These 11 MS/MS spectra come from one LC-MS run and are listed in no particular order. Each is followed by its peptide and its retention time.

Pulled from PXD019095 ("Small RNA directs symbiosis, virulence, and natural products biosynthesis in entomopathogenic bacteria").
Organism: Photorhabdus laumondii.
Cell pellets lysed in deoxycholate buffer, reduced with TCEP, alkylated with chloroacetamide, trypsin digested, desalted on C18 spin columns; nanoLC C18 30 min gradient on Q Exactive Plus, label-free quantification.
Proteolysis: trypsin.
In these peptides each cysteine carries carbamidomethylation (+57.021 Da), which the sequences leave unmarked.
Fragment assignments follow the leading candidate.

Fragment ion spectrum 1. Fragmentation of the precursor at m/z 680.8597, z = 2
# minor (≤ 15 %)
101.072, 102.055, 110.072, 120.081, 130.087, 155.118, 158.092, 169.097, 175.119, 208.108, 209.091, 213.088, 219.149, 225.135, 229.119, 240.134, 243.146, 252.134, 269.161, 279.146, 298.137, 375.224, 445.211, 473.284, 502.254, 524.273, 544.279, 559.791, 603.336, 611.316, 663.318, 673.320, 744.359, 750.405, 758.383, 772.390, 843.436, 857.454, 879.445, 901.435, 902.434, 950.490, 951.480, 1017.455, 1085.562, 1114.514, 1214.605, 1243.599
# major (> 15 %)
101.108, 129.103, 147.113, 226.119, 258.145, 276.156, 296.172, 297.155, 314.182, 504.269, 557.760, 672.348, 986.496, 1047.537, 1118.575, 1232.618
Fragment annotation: 147.113 y1+ +K, 276.156 y2+ +E, 375.224 y3+ +V, 504.269 y4+ +E, 603.336 y5+ +V, 750.405 y6+ +F, 879.445 y7+ +E, 950.490 y8+ +A, 1047.537 y9+ +P, 524.273 y9++, 1118.575 y10+ +A, 559.791 y10++, 1232.618 y11+ +N, 243.146 b2+ +KN, 314.182 b3+ +A, 611.316 b6+ +PAE, 758.383 b7+ +F, 857.454 b8+ +V, 986.496 b9+ +E, 1085.562 b10+ +V, 1214.605 b11+ +E, 129.103 y1-H2O+, 130.087 y1-NH3+, 258.145 y2-H2O+, 225.135 b2-H2O+, 226.119 b2-NH3+, 296.172 b3-H2O+, 297.155 b3-NH3+, 101.108 a1+, 672.348 precursor-NH3++, 169.097 int AP, 229.119 int VE, 240.134 int APA, 298.137 int PAE, 445.211 int PAEF, 544.279 int PAEFV, 673.320 int PAEFVE, 102.055 imm E, 120.081 imm F, 951.480 y8+ iso1
Proposed sequence: KNAPAEFVEVEK (prob. 0.99)
Probable co-eluting peptide: FVPDENADQGIR [z=2] - 175.119 y1+, 473.284 y4+, 902.434 y8+, 1017.455 y9+, 1114.514 y10+
RT (min): 23.7

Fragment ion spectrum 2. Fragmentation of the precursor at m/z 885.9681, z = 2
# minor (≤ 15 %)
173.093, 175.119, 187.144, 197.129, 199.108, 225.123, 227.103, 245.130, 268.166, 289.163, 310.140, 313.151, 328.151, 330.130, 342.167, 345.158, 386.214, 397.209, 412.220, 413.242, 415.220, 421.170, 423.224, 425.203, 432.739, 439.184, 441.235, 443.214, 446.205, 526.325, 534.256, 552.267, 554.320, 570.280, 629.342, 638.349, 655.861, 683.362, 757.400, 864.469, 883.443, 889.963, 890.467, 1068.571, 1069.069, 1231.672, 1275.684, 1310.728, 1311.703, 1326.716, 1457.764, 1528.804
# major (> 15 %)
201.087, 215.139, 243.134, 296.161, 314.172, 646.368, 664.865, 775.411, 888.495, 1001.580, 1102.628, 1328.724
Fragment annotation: 175.119 y1+ +R, 289.163 y2+ +N, 646.368 y5+ +PFL, 775.411 y6+ +E, 888.495 y7+ +I, 1001.580 y8+ +L, 1102.628 y9+ +T, 1231.672 y10+ +E, 1328.724 y11+ +P, 664.865 y11++, 1457.764 y12+ +E, 1528.804 y13+ +A, 243.134 b2+ +EI, 314.172 b3+ +A, 443.214 b4+ +E, 883.443 b8+, 629.342 y5-NH3+, 757.400 y6-H2O+, 1311.703 y11-NH3+, 655.861 y11-H2O++, 225.123 b2-H2O+, 296.161 b3-H2O+, 425.203 b4-H2O+, 215.139 a2+, 415.220 a4+, 173.093 int AE-CO, 199.108 int EP-CO, 201.087 int AE, 227.103 int EP, 245.130 int PF, 310.140 int PET-H2O, 328.151 int PET, 441.235 int PETL, 554.320 int PETLI, 683.362 int PETLIE
Proposed sequence: EIAEPETLIEPFLNR (prob. 0.99)
RT (min): 69.2

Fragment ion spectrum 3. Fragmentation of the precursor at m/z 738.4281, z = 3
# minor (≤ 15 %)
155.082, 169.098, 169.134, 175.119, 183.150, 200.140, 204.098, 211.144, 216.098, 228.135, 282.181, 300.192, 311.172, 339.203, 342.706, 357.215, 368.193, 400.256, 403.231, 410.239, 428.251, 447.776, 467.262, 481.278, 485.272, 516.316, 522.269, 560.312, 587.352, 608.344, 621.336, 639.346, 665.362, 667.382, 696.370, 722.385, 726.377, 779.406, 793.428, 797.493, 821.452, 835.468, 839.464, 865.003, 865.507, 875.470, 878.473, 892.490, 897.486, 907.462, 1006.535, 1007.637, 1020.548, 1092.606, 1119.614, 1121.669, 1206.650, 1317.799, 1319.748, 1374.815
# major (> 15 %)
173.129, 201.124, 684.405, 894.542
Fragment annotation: 175.119 y1+ +R, 403.231 y3+ +ID, 516.316 y4+ +I, 587.352 y5+ +A, 684.405 y6+ +P, 342.706 y6++, 797.493 y7+ +I, 894.542 y8+ +P, 447.776 y8++, 1121.669 y10+ +NL, 1317.799 y12+ +PV, 1374.815 y13+ +G, 865.003 y17++, 201.124 b2+ +SI, 300.192 b3+ +V, 357.215 b4+ +G, 428.251 b5+ +A, 485.272 b6+ +G, 639.346 b8+ +PG, 726.377 b9+ +S, 839.464 b10+ +L, 1092.606 b13+ +GPV, 1206.650 b14+ +N, 667.382 y6-NH3+, 282.181 b3-H2O+, 339.203 b4-H2O+, 410.239 b5-H2O+, 467.262 b6-H2O+, 621.336 b8-H2O+, 821.452 b10-H2O+, 878.473 b11-H2O+, 173.129 a2+, 400.256 a5+, 155.082 int GP, 169.098 int PA, 183.150 int LP-CO, 200.140 int NL-CO, 211.144 int LP, 228.135 int NL, 311.172 int PVN, 368.193 int GPVN, 865.507 y17++ iso1
Proposed sequence: SIVGAGPGSLGPVNLPIPAIIDR (prob. 0.99)
RT (min): 74.4

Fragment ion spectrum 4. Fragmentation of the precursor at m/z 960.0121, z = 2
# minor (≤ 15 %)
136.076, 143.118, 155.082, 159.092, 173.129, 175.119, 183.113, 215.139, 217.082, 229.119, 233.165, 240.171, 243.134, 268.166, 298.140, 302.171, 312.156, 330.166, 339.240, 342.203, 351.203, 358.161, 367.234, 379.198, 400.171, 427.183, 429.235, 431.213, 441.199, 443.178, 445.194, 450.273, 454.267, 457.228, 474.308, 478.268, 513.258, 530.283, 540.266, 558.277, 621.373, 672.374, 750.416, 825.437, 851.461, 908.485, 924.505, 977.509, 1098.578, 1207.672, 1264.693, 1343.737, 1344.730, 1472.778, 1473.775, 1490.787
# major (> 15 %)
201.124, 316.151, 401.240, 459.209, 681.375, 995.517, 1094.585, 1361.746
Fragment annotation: 175.119 y1+ +R, 474.308 y4+ +SLV, 621.373 y5+ +F, 750.416 y6+ +E, 851.461 y7+ +T, 908.485 y8+ +G, 995.517 y9+ +S, 1094.585 y10+ +V, 1207.672 y11+ +L, 1264.693 y12+ +G, 1361.746 y13+ +P, 681.375 y13++, 1490.787 y14+ +E, 201.124 b2+ +VT, 316.151 b3+ +D, 429.235 b4+ +I, 558.277 b5+ +E, 825.437 b8+ +PGL, 924.505 b9+ +V, 977.509 y9-H2O+, 1343.737 y13-H2O+, 1344.730 y13-NH3+, 672.374 y13-H2O++, 1472.778 y14-H2O+, 183.113 b2-H2O+, 298.140 b3-H2O+, 540.266 b5-H2O+, 173.129 a2+, 401.240 a4+, 530.283 a5+, 155.082 int PG, 215.139 int IE-CO, 217.082 int TD, 229.119 int DI, 243.134 int IE, 268.166 int PGL, 312.156 int TDI-H2O, 330.166 int TDI, 358.161 int DIE, 367.234 int PGLV, 454.267 int PGLVS, 459.209 int TDIE, 1473.775 y14-H2O+ iso1
Proposed sequence: VTDIEPGLVSGTEFSLVR (prob. 0.99)
RT (min): 60.8

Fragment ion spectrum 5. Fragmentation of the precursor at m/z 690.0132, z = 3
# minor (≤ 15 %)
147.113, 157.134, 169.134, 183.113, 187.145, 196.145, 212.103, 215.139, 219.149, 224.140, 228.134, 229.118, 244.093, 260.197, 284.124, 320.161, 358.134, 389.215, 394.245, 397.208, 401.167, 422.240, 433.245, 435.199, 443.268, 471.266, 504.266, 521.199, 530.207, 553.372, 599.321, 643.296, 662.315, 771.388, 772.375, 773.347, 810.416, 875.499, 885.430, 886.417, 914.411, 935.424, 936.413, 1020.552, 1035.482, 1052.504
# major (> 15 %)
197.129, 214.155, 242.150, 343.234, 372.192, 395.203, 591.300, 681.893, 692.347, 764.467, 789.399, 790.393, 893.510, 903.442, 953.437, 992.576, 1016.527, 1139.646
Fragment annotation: 147.113 y1+ +K, 260.197 y2+ +L, 504.266 y4+ +DE, 591.300 y5+ +S, 692.347 y6+ +T, 789.399 y7+ +P, 395.203 y7++, 903.442 y8+ +N, 1016.527 y9+ +L, 320.161 b3+ +VGY, 433.245 b4+ +I, 662.315 b6+ +ND, 953.437 b8+ +QY, 1052.504 b9+ +V, 771.388 y7-H2O+, 885.430 y8-H2O+, 886.417 y8-NH3+, 773.347 b7-NH3+, 935.424 b8-H2O+, 936.413 b8-NH3+, 1035.482 b9-NH3+, 212.103 int NP, 228.134 int IN, 244.093 int DQ, 358.134 int NDQ, 401.167 int PTSD, 521.199 int NDQY, 530.207 int PTSDE, 643.296 int PTSDEL, 790.393 y7+ iso1
Proposed sequence: VGYINDQYVLNPTSDELK (prob. 0.99)
Probable co-eluting peptide: QLFVEPNPIPVK [z=2] - 242.150 b2+, 343.234 y3+, 389.215 b3+, 553.372 y5+, 764.467 y7+, 893.510 y8+, 992.576 y9+, 1139.646 y10+
RT (min): 49.3

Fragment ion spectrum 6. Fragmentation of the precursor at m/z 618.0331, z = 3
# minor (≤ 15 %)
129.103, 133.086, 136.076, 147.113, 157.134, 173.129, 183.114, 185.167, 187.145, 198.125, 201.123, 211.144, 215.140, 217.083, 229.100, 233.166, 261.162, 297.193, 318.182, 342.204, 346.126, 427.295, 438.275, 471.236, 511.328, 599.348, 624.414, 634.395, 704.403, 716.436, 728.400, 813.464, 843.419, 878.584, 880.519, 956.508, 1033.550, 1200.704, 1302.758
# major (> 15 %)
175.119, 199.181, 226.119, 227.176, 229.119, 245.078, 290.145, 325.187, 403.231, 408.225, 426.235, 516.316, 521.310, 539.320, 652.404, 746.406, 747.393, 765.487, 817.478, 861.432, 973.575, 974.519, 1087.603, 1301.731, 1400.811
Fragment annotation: 175.119 y1+ +R, 290.145 y2+ +D, 403.231 y3+ +I, 516.316 y4+ +L, 746.406 y6+ +ET, 861.432 y7+ +D, 974.519 y8+ +L, 1087.603 y9+ +L, 1301.731 y11+ +TL, 1400.811 y12+ +V, 813.464 y14++ +PQ, 227.176 b2+ +LI, 652.404 b6+, 765.487 b7+ +L, 599.348 y5-H2O+, 728.400 y6-H2O+, 843.419 y7-H2O+, 956.508 y8-H2O+, 634.395 b6-H2O+, 199.181 a2+, 624.414 a6+, 173.129 int VT-CO, 183.114 int VT-H2O, 187.145 int TL-CO, 198.125 int PQ-CO, 201.123 int VT, 211.144 int IP, 215.140 int TL, 217.083 int DE-CO, 226.119 int PQ, 229.119 int LD, 245.078 int DE, 325.187 int PQV, 342.204 int LLD, 346.126 int DET, 426.235 int PQVT, 427.295 int VTLL, 438.275 int IPQV, 539.320 int PQVTL
Proposed sequence: LIPQVTLLLDETLIDR (prob. 0.99)
RT (min): 80.3

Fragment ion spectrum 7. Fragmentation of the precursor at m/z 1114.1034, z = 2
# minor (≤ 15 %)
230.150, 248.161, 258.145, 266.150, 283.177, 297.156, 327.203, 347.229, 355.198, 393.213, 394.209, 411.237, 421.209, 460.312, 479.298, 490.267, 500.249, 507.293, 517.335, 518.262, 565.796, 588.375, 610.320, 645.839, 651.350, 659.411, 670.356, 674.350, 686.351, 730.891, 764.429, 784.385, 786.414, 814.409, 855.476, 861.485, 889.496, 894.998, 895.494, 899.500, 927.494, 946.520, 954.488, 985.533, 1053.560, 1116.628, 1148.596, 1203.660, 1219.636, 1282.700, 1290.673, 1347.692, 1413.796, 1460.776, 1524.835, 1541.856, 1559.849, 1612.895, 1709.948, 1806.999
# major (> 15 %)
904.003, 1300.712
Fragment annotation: 248.161 y2+ +TK, 347.229 y3+ +V, 460.312 y4+ +I, 517.335 y5+ +G, 588.375 y6+ +A, 659.411 y7+ +A, 889.496 y9+ +TE, 946.520 y10+ +G, 1116.628 y12+ +GL, 1203.660 y13+ +S, 1300.712 y14+ +P, 1413.796 y15+ +L, 1541.856 y16+ +Q, 1612.895 y17+ +A, 1709.948 y18+ +P, 855.476 y18++, 1806.999 y19+ +P, 904.003 y19++, 985.533 y20++ +Y, 258.145 b3+ +SGL, 421.209 b4+ +Y, 518.262 b5+ +P, 686.351 b7+ +PA, 814.409 b8+ +Q, 927.494 b9+ +L, 1282.700 y14-H2O+, 1524.835 y16-NH3+, 894.998 y19-H2O++, 895.494 y19-NH3++, 500.249 b5-H2O+, 230.150 a3+, 393.213 a4+, 490.267 a5+, 786.414 a8+, 899.500 a9+, 266.150 int PPA, 297.156 int PAQ, 355.198 int LPSG, 394.209 int PPAQ, 507.293 int PPAQL
Proposed sequence: SGLYPPAQLPSGLGTEAAGIVTK (prob. 0.99)
RT (min): 59.8

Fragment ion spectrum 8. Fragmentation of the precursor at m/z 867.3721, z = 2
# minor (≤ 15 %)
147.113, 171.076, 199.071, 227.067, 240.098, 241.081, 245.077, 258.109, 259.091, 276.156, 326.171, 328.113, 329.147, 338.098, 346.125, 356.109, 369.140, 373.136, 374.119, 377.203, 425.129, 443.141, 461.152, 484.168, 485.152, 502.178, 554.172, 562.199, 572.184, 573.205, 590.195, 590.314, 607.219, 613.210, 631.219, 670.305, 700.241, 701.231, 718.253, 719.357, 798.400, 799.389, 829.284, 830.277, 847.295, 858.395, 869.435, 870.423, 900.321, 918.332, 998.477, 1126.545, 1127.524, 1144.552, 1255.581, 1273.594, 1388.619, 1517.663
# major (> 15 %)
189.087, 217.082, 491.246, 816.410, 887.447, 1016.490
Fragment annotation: 147.113 y1+ +K, 276.156 y2+ +E, 377.203 y3+ +T, 491.246 y4+ +N, 590.314 y5+ +V, 719.357 y6+ +E, 816.410 y7+ +P, 887.447 y8+ +A, 1016.490 y9+ +E, 1144.552 y10+ +Q, 1273.594 y11+ +E, 1388.619 y12+ +D, 1517.663 y13+ +E, 217.082 b2+ +SE, 346.125 b3+ +E, 461.152 b4+ +D, 590.195 b5+ +E, 718.253 b6+ +Q, 847.295 b7+ +E, 918.332 b8+ +A, 798.400 y7-H2O+, 799.389 y7-NH3+, 869.435 y8-H2O+, 870.423 y8-NH3+, 998.477 y9-H2O+, 1126.545 y10-H2O+, 1127.524 y10-NH3+, 1255.581 y11-H2O+, 199.071 b2-H2O+, 328.113 b3-H2O+, 443.141 b4-H2O+, 572.184 b5-H2O+, 700.241 b6-H2O+, 701.231 b6-NH3+, 829.284 b7-H2O+, 830.277 b7-NH3+, 900.321 b8-H2O+, 189.087 a2+, 562.199 a5+, 227.067 int ED-H2O, 240.098 int EQ-H2O, 241.081 int EE-H2O, 245.077 int ED, 258.109 int EQ, 259.091 int EE, 326.171 int PEV, 329.147 int QEA, 356.109 int EED-H2O, 373.136 int DEQ, 374.119 int EED, 502.178 int EDEQ, 670.305 int PEVNTE
Proposed sequence: SEEDEQEAPEVNTEK (prob. 0.99)
RT (min): 15.5

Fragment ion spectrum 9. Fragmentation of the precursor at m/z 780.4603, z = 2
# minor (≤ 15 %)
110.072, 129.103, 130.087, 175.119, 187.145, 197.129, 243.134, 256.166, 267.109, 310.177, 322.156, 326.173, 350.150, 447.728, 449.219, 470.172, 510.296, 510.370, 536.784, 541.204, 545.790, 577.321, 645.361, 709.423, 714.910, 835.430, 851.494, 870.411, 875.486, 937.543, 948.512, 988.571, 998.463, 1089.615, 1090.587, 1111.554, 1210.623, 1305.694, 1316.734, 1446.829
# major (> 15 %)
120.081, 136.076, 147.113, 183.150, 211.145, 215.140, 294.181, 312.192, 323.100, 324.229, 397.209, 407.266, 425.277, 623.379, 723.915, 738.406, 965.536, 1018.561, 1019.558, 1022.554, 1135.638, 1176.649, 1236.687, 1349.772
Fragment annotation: 147.113 y1+ +K, 310.177 y2+ +Y, 397.209 y3+ +S, 510.296 y4+ +L, 623.379 y5+ +L, 738.406 y6+ +D, 851.494 y7+ +I, 965.536 y8+ +N, 1022.554 y9+ +G, 1135.638 y10+ +L, 1236.687 y11+ +T, 1349.772 y12+ +I, 1446.829 y13+ +P, 723.915 y13++, 211.145 b2+ +IP, 324.229 b3+ +I, 425.277 b4+ +T, 709.423 b7+ +LGN, 937.543 b9+ +ID, 129.103 y1-H2O+, 130.087 y1-NH3+, 948.512 y8-NH3+, 714.910 y13-H2O++, 407.266 b4-H2O+, 183.150 a2+, 187.145 int IT-CO, 197.129 int IT-H2O, 215.140 int IT, 294.181 int PIT-H2O, 312.192 int PIT, 136.076 imm Y
Proposed sequence: IPITLGNIDLLSYK (prob. 0.99)
RT (min): 69.2

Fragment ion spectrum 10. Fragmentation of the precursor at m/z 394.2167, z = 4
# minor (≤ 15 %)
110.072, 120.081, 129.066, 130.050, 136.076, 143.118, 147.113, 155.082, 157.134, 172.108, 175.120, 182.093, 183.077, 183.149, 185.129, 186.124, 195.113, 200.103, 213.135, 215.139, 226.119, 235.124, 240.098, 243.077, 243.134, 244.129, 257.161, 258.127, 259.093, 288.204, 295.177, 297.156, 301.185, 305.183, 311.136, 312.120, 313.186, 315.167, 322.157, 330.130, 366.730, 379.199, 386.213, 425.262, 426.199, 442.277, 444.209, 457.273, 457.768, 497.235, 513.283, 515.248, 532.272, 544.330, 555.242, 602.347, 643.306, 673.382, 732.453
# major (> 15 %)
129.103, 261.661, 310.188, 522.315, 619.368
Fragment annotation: 175.120 y1+ +R, 288.204 y2+ +L, 425.262 y3+ +H, 213.135 y3++, 522.315 y4+ +P, 261.661 y4++, 619.368 y5+ +P, 310.188 y5++, 732.453 y6+ +L, 366.730 y6++, 186.124 b2+ +GK, 315.167 b3+ +E, 444.209 b4+ +E, 515.248 b5+ +A, 258.127 b5++, 643.306 b6+ +Q, 322.157 b6++, 602.347 y5-NH3+, 457.768 y8-NH3++, 297.156 b3-H2O+, 426.199 b4-H2O+, 497.235 b5-H2O+, 157.134 int AL-CO, 172.108 int AQ-CO, 185.129 int AL, 195.113 int PP, 200.103 int AQ, 235.124 int PH, 259.093 int EE, 312.120 int EEA-H2O, 313.186 int QAL, 330.130 int EEA, 110.072 imm H
Proposed sequence: GKEEAQQALPPHLR (prob. 0.99)
RT (min): 19.0

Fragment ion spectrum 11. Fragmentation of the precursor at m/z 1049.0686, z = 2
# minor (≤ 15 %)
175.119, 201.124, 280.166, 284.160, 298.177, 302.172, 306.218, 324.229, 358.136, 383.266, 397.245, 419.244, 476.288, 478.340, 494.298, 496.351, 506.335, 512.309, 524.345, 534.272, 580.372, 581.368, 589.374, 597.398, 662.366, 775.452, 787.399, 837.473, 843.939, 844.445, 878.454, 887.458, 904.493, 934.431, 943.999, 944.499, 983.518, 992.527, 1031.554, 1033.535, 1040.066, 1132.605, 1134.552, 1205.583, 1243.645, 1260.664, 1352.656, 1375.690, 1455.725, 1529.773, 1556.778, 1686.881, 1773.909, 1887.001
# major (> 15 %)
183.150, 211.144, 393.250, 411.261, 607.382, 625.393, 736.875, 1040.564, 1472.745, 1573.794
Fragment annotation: 175.119 y1+ +R, 419.244 y3+ +MI, 534.272 y4+ +D, 662.366 y5+ +K, 775.452 y6+ +L, 904.493 y7+ +E, 1033.535 y8+ +E, 1132.605 y9+ +V, 1260.664 y10+ +Q, 1375.690 y11+ +D, 1472.745 y12+ +P, 736.875 y12++, 1573.794 y13+ +T, 787.399 y13++, 1686.881 y14+ +L, 843.939 y14++, 1773.909 y15+ +S, 887.458 y15++, 1887.001 y16+ +I, 943.999 y16++, 992.527 y17++ +P, 211.144 b2+ +LP, 324.229 b3+ +I, 411.261 b4+ +S, 524.345 b5+ +L, 625.393 b6+ +T, 837.473 b8+ +PD, 1243.645 y10-NH3+, 1455.725 y12-NH3+, 1556.778 y13-NH3+, 878.454 y15-H2O++, 983.518 y17-H2O++, 306.218 b3-H2O+, 393.250 b4-H2O+, 506.335 b5-H2O+, 607.382 b6-H2O+, 183.150 a2+, 383.266 a4+, 496.351 a5+, 597.398 a6+, 1040.066 precursor-H2O++, 1040.564 precursor-NH3++, 201.124 int IS, 280.166 int PIS-H2O, 284.160 int SLT-H2O, 298.177 int PIS, 302.172 int SLT, 512.309 int PISLT, 844.445 y14++ iso1, 944.499 y16++ iso1
Proposed sequence: LPISLTPDQVEELKDMIR (prob. 0.99)
RT (min): 67.6